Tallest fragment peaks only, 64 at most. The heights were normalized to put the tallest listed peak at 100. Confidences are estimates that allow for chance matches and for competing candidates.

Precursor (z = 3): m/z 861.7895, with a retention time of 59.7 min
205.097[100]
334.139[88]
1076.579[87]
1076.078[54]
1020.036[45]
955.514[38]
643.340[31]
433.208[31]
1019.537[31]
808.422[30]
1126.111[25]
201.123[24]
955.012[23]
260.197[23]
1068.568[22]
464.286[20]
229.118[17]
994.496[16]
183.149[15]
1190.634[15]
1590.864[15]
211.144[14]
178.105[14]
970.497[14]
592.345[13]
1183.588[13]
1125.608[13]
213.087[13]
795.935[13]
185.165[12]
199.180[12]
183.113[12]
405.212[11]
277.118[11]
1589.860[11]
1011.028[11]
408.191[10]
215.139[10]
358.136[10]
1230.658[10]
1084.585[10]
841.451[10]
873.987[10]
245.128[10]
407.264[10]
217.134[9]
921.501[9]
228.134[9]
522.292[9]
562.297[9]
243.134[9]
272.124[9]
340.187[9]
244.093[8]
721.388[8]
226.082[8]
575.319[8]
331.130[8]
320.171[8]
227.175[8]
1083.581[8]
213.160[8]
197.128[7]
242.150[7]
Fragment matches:
ion	m/z
int LS-H2O	183.11
int PL-CO	183.15
int VI-CO	185.17
int LS	201.12
b(2)	205.10
int PL	211.14
int VI	213.16
int IE-CO	215.14
int EV	229.12
int IE	243.13
y(2)	260.20
int FE	277.12
int YR	320.17
b(3)	334.14
a(4)	405.21
y(3)	407.26
b(4)	433.21
y(4)	464.29
int PPLVD	522.29
int IEYR	562.30
y(5)-NH3	575.32
y(5)	592.35
y(6)	721.39
y(7)	808.42
y(8)	921.50
y(16)²⁺	955.01
y(16)²⁺+i	955.51
b(8)	994.50
y(17)-NH3²⁺	1011.03
y(17)²⁺	1019.54
y(17)²⁺+i	1020.04
y(9)	1068.57
y(18)²⁺	1076.08
y(18)²⁺+i	1076.58
y(19)²⁺	1125.61
y(19)²⁺+i	1126.11
y(10)	1183.59
y(14)	1589.86
y(14)+i	1590.86
Possible sequences:
1. GFEVIEYRPPLVDFLSEQGFLK [99%]
Monoisotopic mass: 2582.3421 Da; Explained intensity: 77%; Protein match: Proline dipeptidase (COPRO5265_0773, B5Y8M3); Residues: 62-83; Precursor neutral mass: 2582.347 Da; Residues the ladder does not order: G1-F2, Y7-R8, P9-V12, L21-K22

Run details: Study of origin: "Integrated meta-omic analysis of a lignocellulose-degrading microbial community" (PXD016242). Recorded for this sample: organism: SEM1b microbial consortium (Ruminiclostridium thermocellum, Coprothermobacter proteolyticus, Methanothermobacter thermautotrophicus and others); material: cells from culture; medium: spruce cellulose medium; time: 13 h. Protease: trypsin. Data were collected with HCD fragmentation on Q Exactive.